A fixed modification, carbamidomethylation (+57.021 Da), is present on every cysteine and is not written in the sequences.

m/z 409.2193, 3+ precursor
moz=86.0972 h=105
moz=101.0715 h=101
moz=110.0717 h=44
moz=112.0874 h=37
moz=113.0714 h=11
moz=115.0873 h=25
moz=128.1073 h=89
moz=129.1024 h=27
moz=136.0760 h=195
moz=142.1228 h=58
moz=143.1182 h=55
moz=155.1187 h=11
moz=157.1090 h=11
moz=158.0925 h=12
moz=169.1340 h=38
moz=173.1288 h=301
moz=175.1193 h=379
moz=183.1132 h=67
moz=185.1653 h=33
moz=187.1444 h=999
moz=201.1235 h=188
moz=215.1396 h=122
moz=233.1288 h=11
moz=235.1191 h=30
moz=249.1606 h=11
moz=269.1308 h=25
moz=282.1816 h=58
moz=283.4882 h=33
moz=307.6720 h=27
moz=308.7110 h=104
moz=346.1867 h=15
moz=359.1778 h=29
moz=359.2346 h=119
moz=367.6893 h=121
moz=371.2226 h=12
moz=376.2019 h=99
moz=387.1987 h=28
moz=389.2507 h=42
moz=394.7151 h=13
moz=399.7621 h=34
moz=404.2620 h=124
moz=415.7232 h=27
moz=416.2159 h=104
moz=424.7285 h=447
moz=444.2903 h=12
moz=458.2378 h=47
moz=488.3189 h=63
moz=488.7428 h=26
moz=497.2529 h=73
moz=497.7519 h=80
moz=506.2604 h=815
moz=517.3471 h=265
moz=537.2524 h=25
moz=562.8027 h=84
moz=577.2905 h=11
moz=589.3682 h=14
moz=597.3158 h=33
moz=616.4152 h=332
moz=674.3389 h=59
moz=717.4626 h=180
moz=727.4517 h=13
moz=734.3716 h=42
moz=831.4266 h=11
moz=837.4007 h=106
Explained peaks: y_1 +R = 175.1193, y_3 +PD = 387.1987, y_4 +A = 458.2378, y_5(2+) +R = 307.6720, y_6(2+) +H = 376.2019, y_7(2+) +P = 424.7285, y_7(3+) = 283.4882, y_8(2+) +Y = 506.2604, y_9(2+) +I = 562.8027, b_2 +TI = 215.1396, y_1-H2O = 157.1090, y_1-NH3 = 158.0925, y_5-NH3 = 597.3158, y_6-NH3 = 734.3716, y_6-NH3(2+) = 367.6893, y_7-NH3 = 831.4266, y_7-H2O(2+) = 415.7232, y_7-NH3(2+) = 416.2159, y_8-H2O(2+) = 497.2529, y_8-NH3(2+) = 497.7519, a_2 = 187.1444, int. PH = 235.1191, int. PHRAPD = 674.3389, imm(L/I) = 86.0972, imm(H) = 110.0717, imm(R-NH3) = 112.0874, imm(Y) = 136.0760
What it could be:
1. TIYPHRAPDR [confident]
Elemental formula: C54H84N18O15 | Error: -0.2 ppm | Observed mass: 1224.636 Da | Order taken from the database: P8-D9
Probably mixed in: VTVITRK [z=2] - b_2 = 201.1235, y_3 = 404.2620, y_4 = 517.3471, y_5 = 616.4152, y_6 = 717.4626

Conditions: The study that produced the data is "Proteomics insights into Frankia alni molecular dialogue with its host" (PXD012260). Sampled organism(s): Frankia alni ACN14a. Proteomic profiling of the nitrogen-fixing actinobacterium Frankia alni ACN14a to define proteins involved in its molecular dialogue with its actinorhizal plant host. Conditions of this sample: strain: ACN14a. The enzyme used for digestion was trypsin. Acquisition instrument: Q Exactive.